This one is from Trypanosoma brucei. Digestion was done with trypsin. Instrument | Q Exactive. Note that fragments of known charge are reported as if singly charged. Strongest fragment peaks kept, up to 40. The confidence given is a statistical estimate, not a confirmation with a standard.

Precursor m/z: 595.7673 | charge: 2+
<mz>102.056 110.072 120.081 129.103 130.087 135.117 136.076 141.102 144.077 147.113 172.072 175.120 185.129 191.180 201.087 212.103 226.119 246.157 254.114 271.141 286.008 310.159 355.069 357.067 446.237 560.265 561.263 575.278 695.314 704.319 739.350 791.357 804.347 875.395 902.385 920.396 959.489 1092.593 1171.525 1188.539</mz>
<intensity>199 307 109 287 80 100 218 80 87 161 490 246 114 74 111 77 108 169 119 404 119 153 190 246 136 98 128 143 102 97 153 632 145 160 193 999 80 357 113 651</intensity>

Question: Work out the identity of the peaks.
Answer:
175.120 → y1
246.157 → y2
446.237 → y4
575.278 → y5
704.319 → y6
791.357 → y7
920.396 → y8
172.072 → b2
271.141 → b3
902.385 → y8-H2O
254.114 → b3-NH3
144.077 → a2
201.087 → int EA
102.056 → immonium E

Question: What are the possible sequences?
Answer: NGVESEEAEAR, probability 99%

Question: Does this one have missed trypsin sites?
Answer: No.

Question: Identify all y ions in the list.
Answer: y1, y2, y4, y5, y6, y7 and y8.

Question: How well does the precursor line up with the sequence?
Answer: The calculated m/z comes out at 595.7678, for an error of -0.9 ppm.

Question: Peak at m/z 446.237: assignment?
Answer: Assignment for m/z 446.237: y4, i.e. the last 4 residues (AEAR), charge 1+.